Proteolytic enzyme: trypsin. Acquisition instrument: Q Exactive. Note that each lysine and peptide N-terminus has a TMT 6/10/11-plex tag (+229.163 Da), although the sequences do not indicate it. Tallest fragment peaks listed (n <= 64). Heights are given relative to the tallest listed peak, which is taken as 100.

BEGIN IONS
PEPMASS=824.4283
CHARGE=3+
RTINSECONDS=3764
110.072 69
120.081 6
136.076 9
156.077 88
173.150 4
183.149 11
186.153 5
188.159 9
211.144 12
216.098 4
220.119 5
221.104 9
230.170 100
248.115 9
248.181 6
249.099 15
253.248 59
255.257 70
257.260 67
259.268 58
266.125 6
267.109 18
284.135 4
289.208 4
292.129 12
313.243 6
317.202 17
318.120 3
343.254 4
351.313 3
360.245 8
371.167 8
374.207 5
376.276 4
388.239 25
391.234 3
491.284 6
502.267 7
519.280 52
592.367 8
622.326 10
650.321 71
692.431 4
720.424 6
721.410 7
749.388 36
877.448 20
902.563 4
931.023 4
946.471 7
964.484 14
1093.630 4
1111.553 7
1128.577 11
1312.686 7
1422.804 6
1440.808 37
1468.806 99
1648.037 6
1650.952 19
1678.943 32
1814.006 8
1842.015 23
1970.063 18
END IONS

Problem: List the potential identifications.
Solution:
* SAMMVQSFKPIYQMSQH - 99%

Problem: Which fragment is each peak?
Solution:
cleaved tag: 230.170
b9: 1468.806
y1: 156.077
b4: 650.321
H immonium: 110.072
b3: 519.280
a9: 1440.808
b5: 749.388
b11: 1678.943
b2: 388.239
b12: 1842.015
b6: 877.448
a11: 1650.952
y2-NH3: 267.109
b13: 1970.063
b1: 317.202
b7: 964.484
int. PI: 211.144
int. YQ: 292.129
int. PI-CO: 183.149
a4: 622.326
Y immonium: 136.076
y3: 371.167
a2: 360.245
int. SFK: 592.367
a12: 1814.006
int. PIYQ: 502.267
b8: 1111.553
b7-H2O: 946.471
a3: 491.284
int. QSFK: 720.424
y2-H2O: 266.125
F immonium: 120.081
int. PIY: 374.207
a1: 289.208
int. QS: 216.098
y2: 284.135